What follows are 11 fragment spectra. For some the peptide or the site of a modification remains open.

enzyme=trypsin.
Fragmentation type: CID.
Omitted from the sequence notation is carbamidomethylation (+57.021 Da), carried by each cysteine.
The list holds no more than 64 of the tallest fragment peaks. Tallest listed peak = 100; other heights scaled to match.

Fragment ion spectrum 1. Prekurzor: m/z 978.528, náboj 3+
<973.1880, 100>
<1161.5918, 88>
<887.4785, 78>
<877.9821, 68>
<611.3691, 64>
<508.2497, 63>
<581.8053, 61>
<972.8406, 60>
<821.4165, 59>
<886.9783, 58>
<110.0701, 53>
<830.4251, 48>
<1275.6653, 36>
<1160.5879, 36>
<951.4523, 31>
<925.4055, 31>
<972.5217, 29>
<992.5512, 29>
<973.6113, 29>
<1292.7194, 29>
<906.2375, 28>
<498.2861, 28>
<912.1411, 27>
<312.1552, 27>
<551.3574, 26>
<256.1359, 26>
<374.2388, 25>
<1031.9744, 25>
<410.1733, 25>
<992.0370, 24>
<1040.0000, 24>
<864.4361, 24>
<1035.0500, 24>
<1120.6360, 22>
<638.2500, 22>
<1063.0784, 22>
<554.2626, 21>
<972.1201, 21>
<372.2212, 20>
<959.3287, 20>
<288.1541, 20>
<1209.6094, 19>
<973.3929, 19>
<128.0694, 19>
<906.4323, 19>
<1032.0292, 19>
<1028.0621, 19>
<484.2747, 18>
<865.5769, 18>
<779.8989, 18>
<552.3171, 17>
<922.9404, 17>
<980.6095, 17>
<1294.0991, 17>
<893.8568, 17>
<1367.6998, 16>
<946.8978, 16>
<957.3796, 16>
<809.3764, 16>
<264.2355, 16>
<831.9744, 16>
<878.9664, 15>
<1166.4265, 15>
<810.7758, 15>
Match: TVSLTLHLLQADEHTLPIAADLMTSSR - toss-up
Assigned peaks: 110.07 [H immonium]; 288.15 [b3]; 484.27 [b5-H2O]; 809.38 [y7]; 821.42 [y15++]; 830.43 [b15++]; 877.98 [b16-H2O++]; 886.98 [b16++]; 887.48 [b16++ 13C]; 951.45 [y9]; 972.52 [precursor-H2O+++]; 972.84 [precursor-NH3+++]; 992.04 [b18++]; 1063.08 [b20++]; 1161.59 [y11]; 1292.72 [b12]

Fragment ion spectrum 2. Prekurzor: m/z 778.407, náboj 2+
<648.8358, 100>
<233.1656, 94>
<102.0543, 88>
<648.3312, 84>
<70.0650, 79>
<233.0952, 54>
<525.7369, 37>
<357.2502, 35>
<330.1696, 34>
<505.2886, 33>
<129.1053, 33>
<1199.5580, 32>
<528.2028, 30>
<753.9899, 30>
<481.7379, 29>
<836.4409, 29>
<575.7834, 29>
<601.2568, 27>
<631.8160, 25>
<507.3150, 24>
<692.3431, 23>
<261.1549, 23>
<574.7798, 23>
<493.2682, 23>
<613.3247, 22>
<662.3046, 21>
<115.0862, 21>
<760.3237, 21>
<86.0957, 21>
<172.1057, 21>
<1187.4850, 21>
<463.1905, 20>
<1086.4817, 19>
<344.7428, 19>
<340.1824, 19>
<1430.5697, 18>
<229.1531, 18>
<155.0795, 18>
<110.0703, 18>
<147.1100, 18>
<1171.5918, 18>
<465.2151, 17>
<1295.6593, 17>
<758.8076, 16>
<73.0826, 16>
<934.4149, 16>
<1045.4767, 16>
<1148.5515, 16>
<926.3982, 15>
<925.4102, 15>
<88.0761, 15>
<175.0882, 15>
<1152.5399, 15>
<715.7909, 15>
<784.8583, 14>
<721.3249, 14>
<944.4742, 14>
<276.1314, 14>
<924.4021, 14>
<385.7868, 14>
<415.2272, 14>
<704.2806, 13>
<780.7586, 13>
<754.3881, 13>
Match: FLPGYAAGASELPLK and a sodium ion in place of a proton (+21.982 Da), position not fixed by the fragments - long shot
Assigned peaks: 70.07 [P immonium]; 86.10 [L/I immonium]; 147.11 [y1]; 233.17 [a2]; 261.15 [b2]; 357.25 [y3]; 415.23 [b4]; 648.33 [y13++]; 648.84 [y13++ 13C]; 836.44 [y8]; 1086.48 [b11]; 1199.56 [b12]; 1295.66 [y13]

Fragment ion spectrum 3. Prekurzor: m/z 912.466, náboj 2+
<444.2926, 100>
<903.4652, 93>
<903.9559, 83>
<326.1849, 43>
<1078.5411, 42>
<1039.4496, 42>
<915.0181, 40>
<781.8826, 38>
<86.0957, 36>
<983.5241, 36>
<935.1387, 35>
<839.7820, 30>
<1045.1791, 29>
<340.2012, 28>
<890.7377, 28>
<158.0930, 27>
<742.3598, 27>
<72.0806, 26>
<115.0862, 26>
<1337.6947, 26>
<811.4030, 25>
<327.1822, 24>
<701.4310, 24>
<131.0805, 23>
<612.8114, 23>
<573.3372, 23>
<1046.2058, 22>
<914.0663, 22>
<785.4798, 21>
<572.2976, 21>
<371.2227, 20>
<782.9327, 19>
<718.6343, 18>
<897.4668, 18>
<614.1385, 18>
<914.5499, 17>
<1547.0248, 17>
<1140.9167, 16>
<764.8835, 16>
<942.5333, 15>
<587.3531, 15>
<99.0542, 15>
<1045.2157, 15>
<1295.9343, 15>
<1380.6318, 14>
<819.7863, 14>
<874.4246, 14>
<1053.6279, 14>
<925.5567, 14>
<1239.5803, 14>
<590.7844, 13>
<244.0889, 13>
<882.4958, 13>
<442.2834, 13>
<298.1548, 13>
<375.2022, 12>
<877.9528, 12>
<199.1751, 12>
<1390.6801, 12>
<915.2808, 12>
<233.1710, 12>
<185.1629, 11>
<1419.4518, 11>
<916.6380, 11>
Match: no peptide assigned

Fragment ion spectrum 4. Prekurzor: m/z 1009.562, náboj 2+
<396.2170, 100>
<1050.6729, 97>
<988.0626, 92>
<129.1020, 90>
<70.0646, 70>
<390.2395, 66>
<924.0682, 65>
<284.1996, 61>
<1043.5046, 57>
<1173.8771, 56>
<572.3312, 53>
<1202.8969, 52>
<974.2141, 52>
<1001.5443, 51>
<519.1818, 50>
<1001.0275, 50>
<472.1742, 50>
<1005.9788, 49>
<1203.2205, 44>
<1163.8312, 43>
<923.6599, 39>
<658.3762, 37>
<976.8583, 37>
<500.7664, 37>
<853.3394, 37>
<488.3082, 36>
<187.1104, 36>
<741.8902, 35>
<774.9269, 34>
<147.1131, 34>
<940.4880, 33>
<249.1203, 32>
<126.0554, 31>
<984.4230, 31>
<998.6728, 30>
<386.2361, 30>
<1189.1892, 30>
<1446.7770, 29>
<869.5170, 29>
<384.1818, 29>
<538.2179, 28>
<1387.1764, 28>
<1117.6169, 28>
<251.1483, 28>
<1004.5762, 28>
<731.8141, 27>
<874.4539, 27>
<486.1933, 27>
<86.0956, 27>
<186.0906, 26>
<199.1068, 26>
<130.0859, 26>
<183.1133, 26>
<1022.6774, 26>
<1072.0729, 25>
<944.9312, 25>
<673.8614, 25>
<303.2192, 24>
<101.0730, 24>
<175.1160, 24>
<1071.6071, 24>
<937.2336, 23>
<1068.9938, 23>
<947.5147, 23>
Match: none found

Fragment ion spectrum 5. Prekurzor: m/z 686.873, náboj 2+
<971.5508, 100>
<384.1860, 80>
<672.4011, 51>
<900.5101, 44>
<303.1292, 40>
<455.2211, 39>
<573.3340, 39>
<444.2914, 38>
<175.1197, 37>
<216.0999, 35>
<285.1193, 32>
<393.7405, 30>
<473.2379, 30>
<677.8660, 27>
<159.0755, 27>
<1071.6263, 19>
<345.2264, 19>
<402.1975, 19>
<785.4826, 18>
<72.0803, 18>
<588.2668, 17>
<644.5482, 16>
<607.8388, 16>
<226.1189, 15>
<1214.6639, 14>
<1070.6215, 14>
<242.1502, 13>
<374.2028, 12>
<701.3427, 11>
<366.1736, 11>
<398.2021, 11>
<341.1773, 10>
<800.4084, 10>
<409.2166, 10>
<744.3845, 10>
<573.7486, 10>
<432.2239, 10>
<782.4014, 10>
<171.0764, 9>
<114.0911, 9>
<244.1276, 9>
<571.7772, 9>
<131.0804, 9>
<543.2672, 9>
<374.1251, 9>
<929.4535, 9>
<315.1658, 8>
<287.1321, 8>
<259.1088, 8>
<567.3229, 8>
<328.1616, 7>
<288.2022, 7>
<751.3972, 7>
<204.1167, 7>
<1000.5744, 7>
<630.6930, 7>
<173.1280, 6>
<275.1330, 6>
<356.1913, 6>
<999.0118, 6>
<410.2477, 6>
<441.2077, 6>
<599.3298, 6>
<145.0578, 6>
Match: SAGSVADLVEVGIR - near certain
Intensity explained: 75%
Assigned peaks: 72.08 [V immonium]; 131.08 [a2]; 159.08 [b2]; 175.12 [y1]; 216.10 [b3]; 226.12 [internal-GSV-H2O]; 244.13 [internal-GSV]; 275.13 [a4]; 285.12 [b4-H2O]; 288.20 [y2]; 303.13 [b4]; 315.17 [internal-AGSV]; 345.23 [y3]; 374.20 [a5]; 384.19 [b5-H2O]; 402.20 [b5]; 444.29 [y4]; 455.22 [b6-H2O]; 473.24 [b6]; 573.33 [y5]; 588.27 [b7]; 599.33 [y12-NH3++]; 607.84 [y12++]; 672.40 [y6]; 677.87 [precursor-H2O++]; 701.34 [b8]; 782.40 [b9-H2O]; 785.48 [y7]; 800.41 [b9]; 900.51 [y8]; 929.45 [b10]; 971.55 [y9]; 1070.62 [y10]; 1214.66 [y12]

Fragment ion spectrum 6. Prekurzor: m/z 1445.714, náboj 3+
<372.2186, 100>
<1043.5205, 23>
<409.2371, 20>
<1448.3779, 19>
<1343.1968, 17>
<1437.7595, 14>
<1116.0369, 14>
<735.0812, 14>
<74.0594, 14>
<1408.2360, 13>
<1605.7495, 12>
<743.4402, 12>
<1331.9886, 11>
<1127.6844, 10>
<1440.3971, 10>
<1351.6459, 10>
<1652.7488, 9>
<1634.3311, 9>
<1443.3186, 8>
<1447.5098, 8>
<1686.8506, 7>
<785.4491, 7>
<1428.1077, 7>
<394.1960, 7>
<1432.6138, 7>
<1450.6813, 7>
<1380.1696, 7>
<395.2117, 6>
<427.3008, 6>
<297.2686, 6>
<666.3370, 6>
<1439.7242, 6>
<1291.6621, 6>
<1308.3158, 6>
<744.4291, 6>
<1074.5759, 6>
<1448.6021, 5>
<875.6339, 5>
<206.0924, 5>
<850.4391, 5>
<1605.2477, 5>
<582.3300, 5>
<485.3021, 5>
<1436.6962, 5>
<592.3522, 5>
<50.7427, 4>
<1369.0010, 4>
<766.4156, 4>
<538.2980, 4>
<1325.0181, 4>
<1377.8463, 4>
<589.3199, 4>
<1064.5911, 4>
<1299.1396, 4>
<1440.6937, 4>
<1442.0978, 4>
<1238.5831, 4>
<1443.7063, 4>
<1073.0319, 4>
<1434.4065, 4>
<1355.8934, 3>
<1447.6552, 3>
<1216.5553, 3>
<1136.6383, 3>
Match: LTQALTGQLSIPIKFEYSN[+0.9840]GHVGNLMAPDSVSDDGLNIYR - toss-up or LTQALTGQLSIPIKFEYSNGHVGN[+0.9840]LMAPDSVSDDGLNIYR - long shot
The site of the modification is ambiguous.
Assigned peaks for the first candidate: 74.06 [T immonium]; 850.44 [y7]; 1216.56 [y23++]; 1238.58 [y11]; 1439.72 [precursor-H2O+++]; 1450.68 [y13]; 1605.25 [y29++]; 1605.75 [y29++ 13C]; 1652.75 [y15]

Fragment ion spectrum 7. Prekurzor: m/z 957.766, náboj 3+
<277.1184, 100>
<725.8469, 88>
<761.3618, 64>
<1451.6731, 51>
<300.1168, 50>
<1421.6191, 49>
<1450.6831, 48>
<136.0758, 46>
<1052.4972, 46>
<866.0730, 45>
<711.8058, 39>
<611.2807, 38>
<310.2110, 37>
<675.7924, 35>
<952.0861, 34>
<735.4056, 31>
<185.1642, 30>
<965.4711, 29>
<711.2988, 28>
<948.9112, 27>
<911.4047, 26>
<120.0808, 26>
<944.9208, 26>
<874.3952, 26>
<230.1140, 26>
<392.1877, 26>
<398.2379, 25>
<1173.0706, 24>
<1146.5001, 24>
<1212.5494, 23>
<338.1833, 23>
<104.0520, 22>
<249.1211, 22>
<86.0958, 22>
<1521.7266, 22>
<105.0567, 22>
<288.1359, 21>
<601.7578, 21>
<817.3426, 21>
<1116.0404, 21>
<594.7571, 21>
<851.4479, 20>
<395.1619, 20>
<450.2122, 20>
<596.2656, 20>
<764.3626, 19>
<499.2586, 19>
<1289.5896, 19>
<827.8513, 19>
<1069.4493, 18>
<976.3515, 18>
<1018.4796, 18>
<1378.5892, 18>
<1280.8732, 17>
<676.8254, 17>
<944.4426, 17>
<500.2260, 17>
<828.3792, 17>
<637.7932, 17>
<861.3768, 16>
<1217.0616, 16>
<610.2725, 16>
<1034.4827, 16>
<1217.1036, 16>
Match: FEYSN[+0.9840]GHVGNLMAPDSVSDDGLNIYR - likely or FEYSNGHVGN[+0.9840]LMAPDSVSDDGLNIYR - long shot
The site of the modification is ambiguous.
Assigned peaks for the first candidate: 86.10 [L/I immonium]; 104.05 [M immonium]; 120.08 [F immonium]; 136.08 [Y immonium]; 249.12 [a2]; 277.12 [b2]; 300.12 [internal-PDS]; 338.18 [y2]; 398.24 [internal-GLNI]; 601.76 [b11-NH3++]; 610.27 [b11++]; 611.28 [y11-NH3++]; 675.79 [b12++]; 711.30 [b13++]; 711.81 [b13++ 13C]; 725.85 [y13++]; 735.41 [y6]; 761.36 [y14++]; 817.34 [b15++]; 944.92 [b18-H2O++]; 952.09 [precursor-NH3+++]; 965.47 [y8]; 1018.48 [y19++]; 1034.48 [y9-H2O]; 1052.50 [y9]; 1289.59 [y24-NH3++]; 1421.62 [b13]; 1450.68 [y13]; 1521.73 [y14]

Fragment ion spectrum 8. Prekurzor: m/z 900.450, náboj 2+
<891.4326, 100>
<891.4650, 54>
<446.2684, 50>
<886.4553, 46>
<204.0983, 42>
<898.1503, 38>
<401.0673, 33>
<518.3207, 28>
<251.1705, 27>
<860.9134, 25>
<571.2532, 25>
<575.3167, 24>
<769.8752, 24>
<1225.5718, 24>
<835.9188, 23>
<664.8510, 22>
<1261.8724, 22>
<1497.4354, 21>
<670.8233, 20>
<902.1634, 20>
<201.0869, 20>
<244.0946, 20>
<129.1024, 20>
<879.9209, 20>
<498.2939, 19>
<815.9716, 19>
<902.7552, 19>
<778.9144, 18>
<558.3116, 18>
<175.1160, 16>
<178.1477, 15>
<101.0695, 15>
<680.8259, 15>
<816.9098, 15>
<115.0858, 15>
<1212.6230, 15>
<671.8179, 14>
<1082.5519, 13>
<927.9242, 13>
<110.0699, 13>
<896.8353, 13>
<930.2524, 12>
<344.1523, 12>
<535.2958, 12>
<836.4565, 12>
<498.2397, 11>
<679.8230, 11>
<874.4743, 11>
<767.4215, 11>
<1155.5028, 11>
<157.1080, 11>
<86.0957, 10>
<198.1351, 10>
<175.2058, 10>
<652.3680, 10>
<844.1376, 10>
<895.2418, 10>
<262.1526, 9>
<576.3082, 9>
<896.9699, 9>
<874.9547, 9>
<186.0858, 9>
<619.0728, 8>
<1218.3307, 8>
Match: EALQPIHDLADEAISR, carrying a sodium ion in place of a proton (+21.982 Da) at an undetermined site - very likely
Assigned peaks: 86.10 [L/I immonium]; 101.07 [Q immonium]; 110.07 [H immonium]; 157.11 [y1-H2O]; 175.12 [y1]; 201.09 [b2]; 262.15 [y2]; 446.27 [y4]; 575.32 [y5]; 652.37 [b6]; 670.82 [y12-H2O++]; 769.88 [b14++]; 835.92 [y15++]; 874.47 [y8]; 891.43 [precursor-H2O++]; 1225.57 [b11]

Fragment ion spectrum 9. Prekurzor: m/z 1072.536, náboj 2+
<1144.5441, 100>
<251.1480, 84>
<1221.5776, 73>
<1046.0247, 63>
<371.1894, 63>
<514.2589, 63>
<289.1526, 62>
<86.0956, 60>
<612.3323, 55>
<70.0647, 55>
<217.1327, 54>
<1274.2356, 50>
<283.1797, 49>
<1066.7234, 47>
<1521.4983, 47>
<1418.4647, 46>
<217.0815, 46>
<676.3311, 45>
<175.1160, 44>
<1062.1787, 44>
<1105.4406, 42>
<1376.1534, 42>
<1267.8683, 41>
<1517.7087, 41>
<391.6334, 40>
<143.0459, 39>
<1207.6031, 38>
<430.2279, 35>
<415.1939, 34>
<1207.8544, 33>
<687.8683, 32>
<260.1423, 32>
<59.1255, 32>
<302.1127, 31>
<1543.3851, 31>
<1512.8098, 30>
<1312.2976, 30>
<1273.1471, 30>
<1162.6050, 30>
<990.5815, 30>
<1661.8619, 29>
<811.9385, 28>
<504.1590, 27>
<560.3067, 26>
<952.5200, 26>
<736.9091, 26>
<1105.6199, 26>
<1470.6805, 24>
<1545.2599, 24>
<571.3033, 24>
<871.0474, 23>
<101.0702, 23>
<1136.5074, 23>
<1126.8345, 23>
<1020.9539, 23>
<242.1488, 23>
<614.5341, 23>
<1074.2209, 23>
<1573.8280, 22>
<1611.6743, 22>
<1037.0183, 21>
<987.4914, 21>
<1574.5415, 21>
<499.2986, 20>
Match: DWLVIPDAAAAYIYEAVNK, carrying a sodium ion in place of a proton (+21.982 Da) at an undetermined site - long shot
Assigned peaks: 70.06 [P immonium]; 86.10 [L/I immonium]; 302.11 [b2]; 415.19 [b3]; 514.26 [b4]; 560.31 [y5]; 571.30 [y10++]; 1517.71 [y14]

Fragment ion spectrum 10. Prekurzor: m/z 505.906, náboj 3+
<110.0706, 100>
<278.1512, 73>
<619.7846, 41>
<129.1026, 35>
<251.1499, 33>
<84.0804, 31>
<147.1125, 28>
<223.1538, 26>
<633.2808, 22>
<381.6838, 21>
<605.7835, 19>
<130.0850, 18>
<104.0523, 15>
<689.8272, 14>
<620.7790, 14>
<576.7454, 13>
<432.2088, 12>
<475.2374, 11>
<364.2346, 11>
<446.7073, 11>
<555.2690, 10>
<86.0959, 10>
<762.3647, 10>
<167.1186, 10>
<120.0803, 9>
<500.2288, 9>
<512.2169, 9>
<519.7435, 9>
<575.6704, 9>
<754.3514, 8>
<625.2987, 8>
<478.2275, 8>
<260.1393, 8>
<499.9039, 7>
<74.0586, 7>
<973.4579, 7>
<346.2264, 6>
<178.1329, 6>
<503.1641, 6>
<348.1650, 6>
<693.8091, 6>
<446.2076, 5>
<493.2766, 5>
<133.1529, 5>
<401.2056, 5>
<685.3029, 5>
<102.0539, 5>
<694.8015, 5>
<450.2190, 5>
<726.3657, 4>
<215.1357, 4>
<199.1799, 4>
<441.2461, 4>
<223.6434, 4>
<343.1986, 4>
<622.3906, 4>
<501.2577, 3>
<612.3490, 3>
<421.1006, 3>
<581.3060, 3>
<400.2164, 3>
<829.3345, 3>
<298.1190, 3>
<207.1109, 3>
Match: no peptide assigned

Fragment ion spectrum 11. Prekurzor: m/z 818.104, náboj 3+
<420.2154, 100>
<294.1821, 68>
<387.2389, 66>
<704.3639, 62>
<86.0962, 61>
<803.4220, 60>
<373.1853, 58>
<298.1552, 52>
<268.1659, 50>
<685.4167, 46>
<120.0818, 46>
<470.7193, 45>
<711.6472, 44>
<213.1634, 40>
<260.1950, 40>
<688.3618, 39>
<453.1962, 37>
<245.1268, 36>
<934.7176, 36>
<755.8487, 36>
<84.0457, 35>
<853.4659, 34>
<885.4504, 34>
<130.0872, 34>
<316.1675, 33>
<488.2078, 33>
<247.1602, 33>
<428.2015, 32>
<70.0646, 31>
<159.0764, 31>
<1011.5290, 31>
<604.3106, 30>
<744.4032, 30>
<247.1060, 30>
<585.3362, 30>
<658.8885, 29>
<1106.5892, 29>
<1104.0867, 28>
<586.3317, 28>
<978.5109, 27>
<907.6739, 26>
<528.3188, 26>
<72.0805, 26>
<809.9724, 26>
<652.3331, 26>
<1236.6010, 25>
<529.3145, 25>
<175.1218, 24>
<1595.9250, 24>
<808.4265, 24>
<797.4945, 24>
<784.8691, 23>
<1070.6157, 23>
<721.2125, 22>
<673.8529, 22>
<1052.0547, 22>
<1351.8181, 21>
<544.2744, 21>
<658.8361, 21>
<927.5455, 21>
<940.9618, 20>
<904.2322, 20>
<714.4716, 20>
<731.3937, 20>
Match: PFQLVVLGASGFTGQFVTEEVAR - very likely
Intensity explained: 24%
Assigned peaks: 70.06 [P immonium]; 72.08 [V immonium]; 86.10 [L/I immonium]; 120.08 [F immonium]; 175.12 [y1]; 245.13 [b2]; 373.19 [b3]; 585.34 [b5]; 704.36 [y6]; 755.85 [y14-NH3++]; 797.49 [b7]; 803.42 [y7]; 1236.60 [y11]